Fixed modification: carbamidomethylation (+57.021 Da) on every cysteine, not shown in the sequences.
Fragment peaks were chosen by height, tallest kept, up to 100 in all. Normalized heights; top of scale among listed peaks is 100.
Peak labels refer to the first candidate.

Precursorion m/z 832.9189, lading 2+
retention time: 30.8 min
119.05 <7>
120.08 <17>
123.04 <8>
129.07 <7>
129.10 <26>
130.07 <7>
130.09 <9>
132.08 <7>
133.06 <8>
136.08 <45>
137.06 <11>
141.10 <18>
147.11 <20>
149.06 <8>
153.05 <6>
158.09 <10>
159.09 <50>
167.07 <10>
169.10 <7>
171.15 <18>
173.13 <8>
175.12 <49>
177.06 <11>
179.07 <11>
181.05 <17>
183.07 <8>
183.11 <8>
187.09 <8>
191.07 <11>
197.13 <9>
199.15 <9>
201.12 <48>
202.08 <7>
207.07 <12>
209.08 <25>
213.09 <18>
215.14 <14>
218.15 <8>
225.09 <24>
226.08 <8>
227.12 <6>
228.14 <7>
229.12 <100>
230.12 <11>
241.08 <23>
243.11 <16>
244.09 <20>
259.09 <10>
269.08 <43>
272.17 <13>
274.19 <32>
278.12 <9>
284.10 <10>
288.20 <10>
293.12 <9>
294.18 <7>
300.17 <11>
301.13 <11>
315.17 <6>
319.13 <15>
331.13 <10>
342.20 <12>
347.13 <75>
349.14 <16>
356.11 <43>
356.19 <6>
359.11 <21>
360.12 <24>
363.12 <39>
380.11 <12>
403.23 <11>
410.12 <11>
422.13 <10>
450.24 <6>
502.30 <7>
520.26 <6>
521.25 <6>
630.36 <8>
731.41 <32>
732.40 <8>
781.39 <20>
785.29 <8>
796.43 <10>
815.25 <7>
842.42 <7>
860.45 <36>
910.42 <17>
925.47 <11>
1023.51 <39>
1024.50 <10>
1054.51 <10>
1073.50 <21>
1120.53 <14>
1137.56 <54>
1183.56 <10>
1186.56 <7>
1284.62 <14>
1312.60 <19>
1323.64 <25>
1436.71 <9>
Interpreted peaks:
ion	m/z
Imm-Y	136.08
y(1)-NH3	158.09
Imm-W	159.09
y(1)	175.12
a(2)	201.12
b(2)	229.12
y(2)	274.19
b(3)	342.20
y(3)	403.23
y(4)	502.30
y(5)	630.36
y(6)	731.41
y(7)	860.45
y(8)	1023.51
y(9)-NH3	1120.53
y(9)	1137.56
y(10)	1323.64
y(11)	1436.71
Peptide: VELWNYETQVEVR
Est. probability: 0.50
Other contenders: VEIWNYETQVEVR 0.50

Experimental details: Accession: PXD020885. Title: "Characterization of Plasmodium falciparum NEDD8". The sample analysed here came from Saccharomyces cerevisiae. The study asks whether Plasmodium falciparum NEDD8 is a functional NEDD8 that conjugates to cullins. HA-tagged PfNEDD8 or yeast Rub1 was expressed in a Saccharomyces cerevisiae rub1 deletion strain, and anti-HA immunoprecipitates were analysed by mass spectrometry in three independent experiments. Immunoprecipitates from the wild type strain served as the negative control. Conditions of this sample: strain: BY4741; material: anti-HA immunoprecipitate of cell lysate; genotype: rub1 deletion expressing HA-tagged P. falciparum NEDD8; treatment: anti-HA immunoprecipitation; medium: YPD; extract: in-gel tryptic digest. For digestion, trypsin was used. Precursors were fragmented using HCD; instrument: Q Exactive HF.